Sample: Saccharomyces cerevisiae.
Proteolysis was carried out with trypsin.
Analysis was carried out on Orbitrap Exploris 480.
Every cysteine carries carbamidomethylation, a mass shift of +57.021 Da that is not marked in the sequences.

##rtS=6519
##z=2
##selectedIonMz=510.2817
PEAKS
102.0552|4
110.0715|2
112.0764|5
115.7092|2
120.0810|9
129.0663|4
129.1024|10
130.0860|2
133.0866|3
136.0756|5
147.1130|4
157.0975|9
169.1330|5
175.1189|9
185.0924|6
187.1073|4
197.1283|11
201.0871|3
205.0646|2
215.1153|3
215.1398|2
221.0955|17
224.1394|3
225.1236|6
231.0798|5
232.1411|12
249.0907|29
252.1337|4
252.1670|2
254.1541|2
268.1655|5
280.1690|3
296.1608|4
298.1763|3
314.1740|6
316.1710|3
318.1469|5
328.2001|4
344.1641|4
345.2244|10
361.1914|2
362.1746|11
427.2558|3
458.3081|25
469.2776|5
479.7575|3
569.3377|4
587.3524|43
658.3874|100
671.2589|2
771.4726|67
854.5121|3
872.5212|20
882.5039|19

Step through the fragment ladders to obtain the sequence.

Neutral mass 1018.549 Da (precursor m/z 510.2817, 2+).

From the C-terminus, the y series, with water plus one proton (19.018) as its origin:
y1 175.1189: +156.1011 = R
y2 232.1411: +57.0222 = G
y3 345.2244: +113.0833 = L/I
y4 458.3081: +113.0837 = L/I
y5 587.3524: +129.0443 = E
y6 658.3874: +71.0350 = A
y7 771.4726: +113.0852 = L/I
y8 872.5212: +101.0486 = T
From the last y ion up to MH+: 147.03 = M(+15.99)

b ladder, starting at 1.007 for a proton, read from the N-terminus:
b2 249.0907: +248.0834 = tentatively M(+15.99) + T, order unknown
b3 362.1746: +113.0839 = L/I

Spectrum assigned to M[+15.9949]TLAELLGR (calc. 1018.548 Da). The ladders do not distinguish L from I.

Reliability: confident
Identified fragments: 102.0552 = imm(E), 175.1189 = y(1), 185.0924 = b(2)-CH4SO, 197.1283 = internal TL-H2O, 201.0871 = internal AE, 215.1153 = y(2)-NH3, 215.1398 = internal TL, 221.0955 = a(2), 231.0798 = b(2)-H2O, 232.1411 = y(2), 249.0907 = b(2), 296.1608 = internal LAE-H2O, 298.1763 = b(3)-CH4SO, 314.1740 = internal LAE, 328.2001 = y(3)-NH3, 344.1641 = b(3)-H2O, 345.2244 = y(3), 362.1746 = b(3), 427.2558 = internal LAEL, 458.3081 = y(4), 569.3377 = y(5)-H2O, 587.3524 = y(5), 658.3874 = y(6), 771.4726 = y(7), 854.5121 = y(8)-H2O, 872.5212 = y(8)